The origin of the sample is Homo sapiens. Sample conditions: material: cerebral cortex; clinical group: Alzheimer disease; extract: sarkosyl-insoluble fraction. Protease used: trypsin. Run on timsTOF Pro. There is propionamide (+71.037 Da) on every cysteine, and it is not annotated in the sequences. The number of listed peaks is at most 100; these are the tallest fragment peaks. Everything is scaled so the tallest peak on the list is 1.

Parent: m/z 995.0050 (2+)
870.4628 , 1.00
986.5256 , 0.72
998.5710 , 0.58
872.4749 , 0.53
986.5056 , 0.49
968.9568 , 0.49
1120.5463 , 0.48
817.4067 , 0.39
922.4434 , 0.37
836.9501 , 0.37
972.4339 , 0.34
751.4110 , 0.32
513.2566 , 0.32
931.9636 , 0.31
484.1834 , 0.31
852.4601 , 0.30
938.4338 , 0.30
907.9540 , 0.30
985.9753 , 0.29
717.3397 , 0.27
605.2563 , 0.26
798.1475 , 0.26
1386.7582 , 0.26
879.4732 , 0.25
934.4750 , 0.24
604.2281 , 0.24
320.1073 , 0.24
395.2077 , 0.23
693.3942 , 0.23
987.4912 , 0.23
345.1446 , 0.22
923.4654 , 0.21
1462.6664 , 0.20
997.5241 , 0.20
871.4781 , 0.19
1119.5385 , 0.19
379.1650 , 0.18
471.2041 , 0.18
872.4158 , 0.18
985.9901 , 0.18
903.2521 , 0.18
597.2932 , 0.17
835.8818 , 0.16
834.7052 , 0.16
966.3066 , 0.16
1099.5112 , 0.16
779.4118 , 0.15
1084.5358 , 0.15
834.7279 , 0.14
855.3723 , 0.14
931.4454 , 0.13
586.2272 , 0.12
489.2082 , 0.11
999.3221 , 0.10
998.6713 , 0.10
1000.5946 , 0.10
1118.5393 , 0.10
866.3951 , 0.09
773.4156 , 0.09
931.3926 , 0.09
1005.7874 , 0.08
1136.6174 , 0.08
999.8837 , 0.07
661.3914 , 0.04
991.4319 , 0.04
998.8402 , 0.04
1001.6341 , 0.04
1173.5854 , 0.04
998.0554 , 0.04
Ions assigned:
870.46: y9
998.57: y10
986.51: prec-NH3^2
852.46: y9-H2O
879.47: y17^2
604.23: b6
693.39: y13^2
1119.54: b10
471.20: b5-H2O
872.42: b17^2
985.99: prec-H2O^2
779.41: y15^2
586.23: b6-H2O
489.21: b5
773.42: y8
991.43: b9
ID: CGSLGN[Deamidated]IHHKPGGGQVEVK - low